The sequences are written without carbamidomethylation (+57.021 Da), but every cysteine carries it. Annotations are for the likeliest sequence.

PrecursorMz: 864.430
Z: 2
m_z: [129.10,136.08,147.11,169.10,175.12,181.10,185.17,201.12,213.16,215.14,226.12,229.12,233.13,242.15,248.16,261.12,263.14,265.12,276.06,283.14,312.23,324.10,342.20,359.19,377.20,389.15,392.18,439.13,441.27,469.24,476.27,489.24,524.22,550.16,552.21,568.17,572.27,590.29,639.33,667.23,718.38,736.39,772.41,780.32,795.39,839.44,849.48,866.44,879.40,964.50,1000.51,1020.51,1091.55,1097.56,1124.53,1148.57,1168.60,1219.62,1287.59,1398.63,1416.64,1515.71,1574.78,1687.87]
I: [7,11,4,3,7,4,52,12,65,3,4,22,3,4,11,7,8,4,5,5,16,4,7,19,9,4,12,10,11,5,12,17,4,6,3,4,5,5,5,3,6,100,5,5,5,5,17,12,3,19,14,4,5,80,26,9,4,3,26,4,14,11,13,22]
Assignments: y1 +K at 147.11 | y2 +T at 248.16 | y3 +E at 377.20 | y4 +V at 476.27 | y5 +Y at 639.33 | y6 +P at 736.39 | y7 +I at 849.48 | y8 +D at 964.50 | y9 +C at 1124.53 | y10 +Y at 1287.59 | y11 +E at 1416.64 | y12 +V at 1515.71 | b2 +VI at 213.16 | b3 +V at 312.23 | b4 +E at 441.27 | b7 +YCD at 879.40 | y1-H2O at 129.10 | y3-H2O at 359.19 | y6-H2O at 718.38 | y11-H2O at 1398.63 | a2 at 185.17 | int(VE-CO) at 201.12 | int(VE) at 229.12 | int(PY-CO) at 233.13 | int(PY) at 261.12 | int(YV) at 263.14 | int(CD) at 276.06 | int(YC) at 324.10 | int(IVE) at 342.20 | int(CDI) at 389.15 | int(VEY) at 392.18 | int(YCD) at 439.13 | int(DIPY) at 489.24 | int(EYCD) at 568.17 | int(PYVET) at 590.29 | imm Y at 136.08
Best match: VIVEYCDIPYVETK (high)
Mods: only the fixed ones; Formula: C79H122N16O25S; Calculated monoisotopic mass: 1726.8488 Da; Backbone bonds with an ion: 12 of 13; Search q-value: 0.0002; From protein: Peptide hydrolase (SMACR_01126, A0A8S8ZU21); Protein positions: 312-325; Measured neutral mass: 1726.845 Da; Order not shown by the fragments: V1-I2

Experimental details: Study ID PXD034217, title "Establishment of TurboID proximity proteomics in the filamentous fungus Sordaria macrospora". The specimen is from Sordaria macrospora. Experimental condition: material: mycelium; medium: Sordaria Westergaard's medium with 50 nM biotin and 40 mg/L arginine; time: 4 days growth; treatment: biotin boost 10 µM, 30 min; extract: biotin affinity purification (Strep-Tactin). Protease: trypsin. MS/MS acquired on Q Exactive HF. The software merged each recognised isotope cluster into one peak at charge 1.